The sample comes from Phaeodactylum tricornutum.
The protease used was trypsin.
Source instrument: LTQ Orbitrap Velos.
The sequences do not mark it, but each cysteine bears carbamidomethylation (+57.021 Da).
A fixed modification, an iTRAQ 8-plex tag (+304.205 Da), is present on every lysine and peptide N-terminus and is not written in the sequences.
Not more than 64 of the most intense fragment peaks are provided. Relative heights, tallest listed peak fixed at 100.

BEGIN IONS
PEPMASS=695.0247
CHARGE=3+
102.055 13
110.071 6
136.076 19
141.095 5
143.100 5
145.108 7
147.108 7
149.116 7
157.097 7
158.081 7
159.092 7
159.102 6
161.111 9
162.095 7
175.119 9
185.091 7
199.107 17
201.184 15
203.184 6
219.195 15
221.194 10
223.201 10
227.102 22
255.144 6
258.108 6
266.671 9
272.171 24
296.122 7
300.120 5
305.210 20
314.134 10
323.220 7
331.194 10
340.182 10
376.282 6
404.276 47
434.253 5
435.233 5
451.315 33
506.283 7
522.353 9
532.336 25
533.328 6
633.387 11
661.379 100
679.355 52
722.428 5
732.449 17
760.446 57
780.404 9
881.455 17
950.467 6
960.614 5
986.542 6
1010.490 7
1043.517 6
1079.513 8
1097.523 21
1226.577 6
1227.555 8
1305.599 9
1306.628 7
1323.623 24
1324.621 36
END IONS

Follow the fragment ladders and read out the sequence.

Converting the precursor at m/z 695.0247 (3+) to neutral mass gives 2082.052 Da.

y-ion ladder, read starting at the C-terminus, from H2O plus a proton (19.018):
y1 175.119: +156.101 = R
y2 272.171: +97.052 = P
y3 435.233: +163.062 = Y
y5 679.355: +244.122 = perhaps F + P, or L/I + M (order unknown)
y6 780.404: +101.049 = T
y7 881.455: +101.051 = T
y8 1010.490: +129.035 = E
y9 1097.523: +87.033 = S
y10 1226.577: +129.054 = perhaps E
y11 1323.623: +97.046 = P
How far from the last y ion to MH+? 759.44 = a gap (residues unknown)

Take a proton (1.007) as the start and read the b series from the N-terminus:
b1 404.276: +403.269 = V with the terminal +304.21
b2 532.336: +128.060 = Q
b3 661.379: +129.043 = E
b4 760.446: +99.067 = V
b6 986.542: +226.096 = perhaps E + P (order unknown)

These steps get as far as VQEVP[129.054]SETT[244.122]YPR, leaving the gaps open.

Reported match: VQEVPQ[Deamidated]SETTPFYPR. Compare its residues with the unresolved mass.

129.054: Q[Deamidated], 129.043 by calculation
244.122: PF, 244.121 by calculation
Its calculated mass is 2082.058 Da, and the precursor gives 2082.052.

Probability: 0.98
Interpreted peaks: 661.379 [b(3)], 760.446 [b(4)], 679.355 [y(5)], 404.276 [b(1)], 1324.621 [y(11) 13C], 532.336 [b(2)], 272.171 [y(2)], 1323.623 [y(11)], 227.102 [int(PQ[Deamidated])], 1097.523 [y(9)], 305.210 [whole tag], 136.076 [immonium Y], 881.455 [y(7)], 732.449 [a(4)], 199.107 [int(TP)], 102.055 [immonium E], 633.387 [a(3)], 314.134 [int(PQ[Deamidated]S)], 340.182 [y(5)(2+)], 780.404 [y(6)], 1305.599 [y(11)-18], 175.119 [y(1)], 1079.513 [y(9)-18], 296.122 [int(PQ[Deamidated]S-18)], 1010.490 [y(8)], 1226.577 [y(10)], 986.542 [b(6)], 376.282 [a(1)], 258.108 [int(QE)], 255.144 [y(2)-17], 435.233 [y(3)]